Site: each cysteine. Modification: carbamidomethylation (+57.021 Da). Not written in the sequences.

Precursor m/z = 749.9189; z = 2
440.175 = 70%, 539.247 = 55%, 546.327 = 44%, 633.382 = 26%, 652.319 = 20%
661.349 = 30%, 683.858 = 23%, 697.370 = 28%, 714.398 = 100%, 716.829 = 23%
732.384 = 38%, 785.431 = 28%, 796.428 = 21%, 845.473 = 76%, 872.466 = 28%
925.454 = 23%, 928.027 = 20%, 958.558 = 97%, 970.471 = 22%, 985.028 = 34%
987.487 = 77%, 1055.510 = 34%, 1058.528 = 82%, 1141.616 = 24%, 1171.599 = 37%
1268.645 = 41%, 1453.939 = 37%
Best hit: TIILAN[+0.9840]SAPWINGK
Probability: 90%
Molecular formula: C69H111N17O20 | Monoisotopic mass: 1497.8191 Da | Error: +2.7 ppm | Intensity explained: 35% | Bond coverage: 6 of 13 | Observed mass: 1497.823 Da | Residues whose order the peaks leave open: T1-I3, P9-K14
Matched peaks:
697.37	b(7)-NH3
714.40	b(7)
785.43	b(8)
872.47	y(8)
970.47	y(9)-NH3
987.49	y(9)
1058.53	y(10)
1171.60	y(11)

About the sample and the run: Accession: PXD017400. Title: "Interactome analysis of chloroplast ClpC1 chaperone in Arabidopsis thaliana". Source organism: Arabidopsis thaliana. Experimental condition: material: rosette leaf, StrepTactin affinity eluate. The digestion used trypsin. Which instrument? Q Exactive.